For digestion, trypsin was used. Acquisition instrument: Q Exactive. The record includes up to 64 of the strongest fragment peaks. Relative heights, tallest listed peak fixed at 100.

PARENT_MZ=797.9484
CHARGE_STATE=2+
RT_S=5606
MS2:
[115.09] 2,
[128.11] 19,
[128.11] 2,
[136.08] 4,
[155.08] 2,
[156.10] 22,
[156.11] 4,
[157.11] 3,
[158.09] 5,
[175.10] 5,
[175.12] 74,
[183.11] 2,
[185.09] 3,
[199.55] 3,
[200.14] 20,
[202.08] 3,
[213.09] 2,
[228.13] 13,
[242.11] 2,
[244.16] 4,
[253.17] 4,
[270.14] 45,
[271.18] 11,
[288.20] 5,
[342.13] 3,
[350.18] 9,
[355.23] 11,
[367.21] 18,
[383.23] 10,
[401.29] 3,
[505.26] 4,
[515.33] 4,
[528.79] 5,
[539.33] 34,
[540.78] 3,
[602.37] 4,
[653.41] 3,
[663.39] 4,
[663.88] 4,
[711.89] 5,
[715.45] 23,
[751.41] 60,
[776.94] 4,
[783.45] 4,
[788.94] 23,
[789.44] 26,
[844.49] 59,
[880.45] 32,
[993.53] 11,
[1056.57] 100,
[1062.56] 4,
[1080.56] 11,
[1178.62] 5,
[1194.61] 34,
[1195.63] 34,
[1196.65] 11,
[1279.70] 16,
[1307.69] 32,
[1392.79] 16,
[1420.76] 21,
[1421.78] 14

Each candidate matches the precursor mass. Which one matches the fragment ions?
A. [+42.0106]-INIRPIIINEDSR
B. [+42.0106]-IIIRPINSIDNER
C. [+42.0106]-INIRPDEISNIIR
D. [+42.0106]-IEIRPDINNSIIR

[+42.0106]-INIRPDEISNIIR, option C.

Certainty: 99%
Ion assignments: [(128.11, "a1"), (156.10, "b1"), (157.11, "y1-H2O"), (158.09, "y1-NH3"), (175.12, "y1"), (185.09, "internal-PD-CO"), (200.14, "internal-NI-CO"), (202.08, "internal-SN"), (213.09, "internal-PD"), (228.13, "internal-NI"), (270.14, "b2"), (271.18, "y2-NH3"), (288.20, "y2"), (342.13, "internal-PDE"), (355.23, "a3"), (367.21, "b6-H2O^2"), (383.23, "b3"), (401.29, "y3"), (515.33, "y4"), (528.79, "y9^2"), (539.33, "b4"), (540.78, "b9^2"), (602.37, "y5"), (663.39, "y11^2"), (711.89, "y12-NH3^2"), (715.45, "y6"), (751.41, "b6"), (788.94, "prec-H2O^2"), (789.44, "prec-NH3^2"), (844.49, "y7"), (880.45, "b7"), (993.53, "b8"), (1056.57, "y9"), (1062.56, "b9-H2O"), (1080.56, "b9"), (1194.61, "b10"), (1195.63, "y10-NH3"), (1279.70, "a11"), (1307.69, "b11"), (1392.79, "a12"), (1420.76, "b12"), (1421.78, "y12-H2O")]